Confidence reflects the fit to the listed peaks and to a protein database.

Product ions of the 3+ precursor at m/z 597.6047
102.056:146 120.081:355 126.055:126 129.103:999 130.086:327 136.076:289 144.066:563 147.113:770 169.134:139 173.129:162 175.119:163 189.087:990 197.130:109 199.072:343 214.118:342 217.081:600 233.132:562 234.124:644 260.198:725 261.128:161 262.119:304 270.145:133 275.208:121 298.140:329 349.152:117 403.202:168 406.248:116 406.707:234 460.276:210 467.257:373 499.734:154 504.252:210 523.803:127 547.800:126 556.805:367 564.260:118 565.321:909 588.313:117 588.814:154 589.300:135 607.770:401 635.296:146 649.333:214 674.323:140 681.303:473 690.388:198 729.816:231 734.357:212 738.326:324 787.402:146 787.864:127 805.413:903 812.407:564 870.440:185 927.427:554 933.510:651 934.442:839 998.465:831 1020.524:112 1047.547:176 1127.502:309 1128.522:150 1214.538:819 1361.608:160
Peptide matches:
1) DTVNFSEADYNEMKK (99%)
Formula: C76H115N19O29S
Monoisotopic mass: 1789.7829 Da
Error: +5.2 ppm
Cleavages seen: 12 of 14
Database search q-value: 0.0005
Protein match: Elongation factor 1-alpha (tuf, Q6LXI1)
Location: 152-166
Taxon: Methanococcus maripaludis
Residues whose order the peaks leave open: D1-T2, N11-E12
Peak assignments:
102.06  E immonium
120.08  F immonium
129.10  y1-H2O
130.09  y1-NH3
136.08  Y immonium
147.11  y1
189.09  a2
199.07  b2-H2O
214.12  VN internal
217.08  b2
234.12  NF-CO internal
262.12  NF internal
275.21  y2
298.14  b3-H2O
349.15  NFS internal
406.25  y3
406.71  y6(2+)
499.73  y8(2+)
564.26  y9(2+)
607.77  y10(2+)
649.33  y5
681.30  y11(2+)
729.82  y12-NH3(2+)
738.33  y12(2+)
787.86  y13(2+)
812.41  y6
927.43  y7
998.47  y8
1127.50  y9
1214.54  y10
1361.61  y11

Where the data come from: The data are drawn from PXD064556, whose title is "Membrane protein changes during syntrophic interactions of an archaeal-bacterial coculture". The study covers Nitratidesulfovibrio vulgaris str. Hildenborough and Methanococcus maripaludis S2. Experimental condition: treatment: monoculture; material: whole cells; medium: CCMA medium, anaerobic, 37 °C; time: stationary phase. The proteins underwent trypsin digestion. Recorded with HCD fragmentation (instrument: Orbitrap Exploris 480).